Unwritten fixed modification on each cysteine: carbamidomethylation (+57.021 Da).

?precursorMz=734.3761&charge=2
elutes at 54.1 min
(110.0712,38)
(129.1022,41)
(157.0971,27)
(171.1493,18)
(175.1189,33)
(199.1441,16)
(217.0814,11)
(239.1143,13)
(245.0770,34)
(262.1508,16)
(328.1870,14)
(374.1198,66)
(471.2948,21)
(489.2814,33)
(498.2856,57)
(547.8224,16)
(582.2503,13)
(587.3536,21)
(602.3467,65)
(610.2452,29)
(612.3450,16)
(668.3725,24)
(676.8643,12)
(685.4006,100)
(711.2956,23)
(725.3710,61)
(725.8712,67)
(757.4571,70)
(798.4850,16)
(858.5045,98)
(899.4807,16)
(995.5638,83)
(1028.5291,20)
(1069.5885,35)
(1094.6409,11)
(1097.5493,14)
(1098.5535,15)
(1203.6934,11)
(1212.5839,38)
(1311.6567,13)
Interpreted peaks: [(175.1189, "y1"), (587.3536, "y5"), (757.4571, "y7"), (858.5045, "y8"), (995.5638, "y9"), (498.2856, "y9++"), (1094.6409, "y10"), (547.8224, "y10++"), (612.3450, "y11++"), (676.8643, "y12++"), (245.0770, "b2"), (374.1198, "b3"), (610.2452, "b5"), (711.2956, "b6"), (489.2814, "y9-H2O++"), (217.0814, "a2"), (582.2503, "a5"), (725.3710, "precursor-H2O++"), (239.1143, "internal HT"), (110.0712, "immonium H"), (725.8712, "precursor-H2O++ M+1")]
Candidate: DEEVHTGLGELLR [99%]
Modifications: none | Theoretical neutral mass: 1466.7365 Da | Error: +0.8 ppm | Bonds covered: 8 of 12 | From protein: Serpin H1 (Serpinh1, P19324) | Taxon: Mus musculus | Neutral mass: 1466.738 Da

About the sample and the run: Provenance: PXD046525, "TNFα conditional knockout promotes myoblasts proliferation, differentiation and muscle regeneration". The biological material was derived from Mus musculus. Sample details: material: primary myoblasts; genotype: floxed control (Tnf flox); time: 2 days differentiation; extract: cytoplasmic protein fraction. The digestion used trypsin. These are HCD spectra acquired on Orbitrap Exploris 480.